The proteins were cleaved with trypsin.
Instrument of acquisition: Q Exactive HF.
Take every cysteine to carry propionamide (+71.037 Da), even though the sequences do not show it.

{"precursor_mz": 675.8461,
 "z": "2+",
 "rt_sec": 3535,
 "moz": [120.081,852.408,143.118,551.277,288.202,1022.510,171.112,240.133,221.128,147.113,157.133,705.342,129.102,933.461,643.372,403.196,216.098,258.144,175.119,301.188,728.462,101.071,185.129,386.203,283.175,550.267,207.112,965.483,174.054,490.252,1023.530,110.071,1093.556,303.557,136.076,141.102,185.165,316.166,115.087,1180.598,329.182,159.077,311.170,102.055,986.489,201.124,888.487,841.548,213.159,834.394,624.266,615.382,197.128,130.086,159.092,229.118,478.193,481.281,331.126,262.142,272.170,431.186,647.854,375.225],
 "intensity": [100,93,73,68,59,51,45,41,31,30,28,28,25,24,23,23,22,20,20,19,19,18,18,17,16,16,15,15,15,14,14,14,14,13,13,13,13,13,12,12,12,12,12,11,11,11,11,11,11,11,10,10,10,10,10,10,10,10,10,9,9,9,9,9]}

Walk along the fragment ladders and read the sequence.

Since the precursor at m/z 675.8461 has charge 2+, its neutral mass is 1349.678 Da.

Here is the y series, read from the C-terminus and starting from water plus a proton (19.018):
y1 147.113: +128.095 = K
y2 262.142: +115.029 = D
y3 375.225: +113.083 = L/I
y4 490.252: +115.027 = D
y6 705.342: +215.090 = a mass that would fit N + T, or Q + S
y7 852.408: +147.066 = F
y8 965.483: +113.075 = L/I
y9 1022.510: +57.027 = G
y10 1093.556: +71.046 = A
y11 1180.598: +87.042 = S
MH+ minus the last y ion: 170.09 = a mass that would fit A + V, or G + L/I

b-ion series, N-terminus onward, starting at 1.007 (a proton):
b2 171.112: +170.105 = a mass that would fit A + V, or G + L/I
b3 258.144: +87.032 = S
b4 329.182: +71.038 = A
b5 386.203: +57.021 = G

The steps fix (170.105 Da)SAGLF(215.090 Da)DLDK, where a mass stands for residues that they leave open. Each L may be isoleucine.

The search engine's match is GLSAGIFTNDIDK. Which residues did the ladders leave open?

- GL: calculated 170.106, observed 170.105
- TN: calculated 215.091, observed 215.090
The whole peptide comes to 1349.683 Da, against 1349.678 measured.

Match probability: 0.99
Identified fragments: [(147.113, "y1"), (262.142, "y2"), (375.225, "y3"), (490.252, "y4"), (705.342, "y6"), (852.408, "y7"), (965.483, "y8"), (1022.510, "y9"), (1093.556, "y10"), (1180.598, "y11"), (171.112, "b2"), (258.144, "b3"), (329.182, "b4"), (386.203, "b5"), (129.102, "y1-H2O"), (130.086, "y1-NH3"), (834.394, "y7-H2O"), (240.133, "b3-H2O"), (311.170, "b4-H2O"), (481.281, "b6-H2O"), (143.118, "a2"), (301.188, "a4"), (159.077, "int SA"), (201.124, "int LS"), (216.098, "int TN"), (229.118, "int DI"), (331.126, "int TND"), (478.193, "int FTND"), (120.081, "imm F")]